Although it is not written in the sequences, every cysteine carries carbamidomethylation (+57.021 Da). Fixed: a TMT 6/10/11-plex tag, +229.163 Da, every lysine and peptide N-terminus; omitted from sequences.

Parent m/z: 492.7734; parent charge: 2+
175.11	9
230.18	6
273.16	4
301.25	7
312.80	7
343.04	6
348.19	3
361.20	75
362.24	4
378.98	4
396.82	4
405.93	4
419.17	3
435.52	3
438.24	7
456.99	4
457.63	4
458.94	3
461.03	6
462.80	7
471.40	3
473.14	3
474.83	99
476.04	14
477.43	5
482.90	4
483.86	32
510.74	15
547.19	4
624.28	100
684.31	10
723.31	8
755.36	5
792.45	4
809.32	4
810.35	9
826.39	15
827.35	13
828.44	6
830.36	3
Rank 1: AHADVSR (prob. 0.99)
Elemental formula: C38[13C]4H70N13[15N]O13 | Theoretical neutral mass: 983.5351 Da | Error: -2.9 ppm | Explained intensity: 52% | Bonds covered: 5 of 6 | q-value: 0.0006 | Peptide ends: one end was not made by the enzyme | Order taken from the database: A3-D4
Peak annotations: {"y1": 175.11, "y3": 361.20, "y5": 547.19, "y6": 684.31, "b1": 301.25, "b2": 438.24, "b4": 624.28, "b5": 723.31, "b6": 810.35, "b6-H2O": 792.45, "a1": 273.16, "precursor-H2O++": 483.86, "y3 M+1": 362.24}

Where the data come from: The sample originates from Rattus norvegicus. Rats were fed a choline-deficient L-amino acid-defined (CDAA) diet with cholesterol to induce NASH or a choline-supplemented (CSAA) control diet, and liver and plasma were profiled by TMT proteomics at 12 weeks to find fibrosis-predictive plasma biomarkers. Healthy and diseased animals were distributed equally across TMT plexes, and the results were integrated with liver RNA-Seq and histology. Experimental condition: strain: Han Wistar (RjHan:WI); time: 12 weeks on diet; diet: CDAA and CSAA animals mixed in one TMT plex. The sample was digested using trypsin. Instrument and fragmentation method: Orbitrap Fusion Lumos, CID. Fragment tolerance: 0.5 m/z.